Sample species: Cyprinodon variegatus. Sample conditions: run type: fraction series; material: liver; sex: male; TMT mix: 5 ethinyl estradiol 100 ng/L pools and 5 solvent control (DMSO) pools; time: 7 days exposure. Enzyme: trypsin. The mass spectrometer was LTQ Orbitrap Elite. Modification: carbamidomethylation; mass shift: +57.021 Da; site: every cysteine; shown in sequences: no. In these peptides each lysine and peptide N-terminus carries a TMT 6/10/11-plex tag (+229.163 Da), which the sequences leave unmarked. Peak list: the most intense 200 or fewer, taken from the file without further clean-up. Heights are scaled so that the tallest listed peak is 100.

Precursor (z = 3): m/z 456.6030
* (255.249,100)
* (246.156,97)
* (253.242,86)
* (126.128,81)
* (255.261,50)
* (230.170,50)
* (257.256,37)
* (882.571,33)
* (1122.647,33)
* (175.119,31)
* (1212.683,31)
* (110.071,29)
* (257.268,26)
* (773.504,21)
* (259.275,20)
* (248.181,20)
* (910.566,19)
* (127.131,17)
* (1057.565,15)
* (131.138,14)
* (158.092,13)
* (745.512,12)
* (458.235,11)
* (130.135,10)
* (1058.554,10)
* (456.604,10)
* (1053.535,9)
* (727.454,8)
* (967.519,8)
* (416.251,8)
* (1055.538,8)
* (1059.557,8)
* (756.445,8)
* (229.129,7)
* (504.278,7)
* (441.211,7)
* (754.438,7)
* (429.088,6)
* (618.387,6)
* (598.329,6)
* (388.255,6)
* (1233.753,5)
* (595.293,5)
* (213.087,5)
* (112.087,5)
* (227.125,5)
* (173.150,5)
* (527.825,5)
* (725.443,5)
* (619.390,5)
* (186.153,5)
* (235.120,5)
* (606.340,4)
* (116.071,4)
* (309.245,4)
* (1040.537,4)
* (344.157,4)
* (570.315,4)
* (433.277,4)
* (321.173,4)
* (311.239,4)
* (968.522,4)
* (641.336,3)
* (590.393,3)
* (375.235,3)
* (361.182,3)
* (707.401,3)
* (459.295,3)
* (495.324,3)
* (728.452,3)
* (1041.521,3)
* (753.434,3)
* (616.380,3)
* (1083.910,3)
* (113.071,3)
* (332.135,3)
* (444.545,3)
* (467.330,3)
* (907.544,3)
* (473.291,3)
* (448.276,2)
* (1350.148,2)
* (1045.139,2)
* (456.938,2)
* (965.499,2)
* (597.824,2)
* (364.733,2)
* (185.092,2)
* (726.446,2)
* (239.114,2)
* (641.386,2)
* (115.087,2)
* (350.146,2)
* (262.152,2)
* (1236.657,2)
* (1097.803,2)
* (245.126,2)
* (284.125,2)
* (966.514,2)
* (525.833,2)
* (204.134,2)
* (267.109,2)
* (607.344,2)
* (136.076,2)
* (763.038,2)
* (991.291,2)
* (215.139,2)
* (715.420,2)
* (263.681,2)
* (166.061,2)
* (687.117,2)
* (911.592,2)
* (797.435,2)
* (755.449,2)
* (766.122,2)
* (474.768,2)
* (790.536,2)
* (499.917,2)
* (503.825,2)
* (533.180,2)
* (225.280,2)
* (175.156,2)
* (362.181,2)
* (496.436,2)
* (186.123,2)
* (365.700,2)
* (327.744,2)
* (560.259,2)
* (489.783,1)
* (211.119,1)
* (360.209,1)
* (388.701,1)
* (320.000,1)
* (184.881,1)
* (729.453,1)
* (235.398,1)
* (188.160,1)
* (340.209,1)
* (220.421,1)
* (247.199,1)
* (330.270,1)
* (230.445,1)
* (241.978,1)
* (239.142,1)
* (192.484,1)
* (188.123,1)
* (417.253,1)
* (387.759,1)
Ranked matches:
1. WKHPDAR (99%)
Formula: C57[13C]8H100N16[15N]2O14
Precursor mass error: -0.3 ppm
Intensity explained: 43%
Bond coverage: 6 of 6
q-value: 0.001
Taxon: Cyprinodon variegatus
Neutral mass: 1366.787 Da
Annotation: y2 246.156; tag reporter 126.128; whole tag 230.170; a3 882.571; b5 1122.647; y1 175.119; imm(H) 110.071; b2 773.504; b3 910.566; tag reporter 127.131; tag reporter 131.138; y1-NH3 158.092; a2 745.512; y4 458.235; tag reporter 130.135; p^3+ 456.604; b1 416.251; y2-NH3 229.129; y4-NH3 441.211; a1 388.255; y5 595.293; imm(R-NH3) 112.087; y3-NH3 344.157; y3 361.182; int. KHPD 707.401; p^3+ M+1 456.938; int. HPD 350.146; int. PDA 284.125; b1 M+1 417.253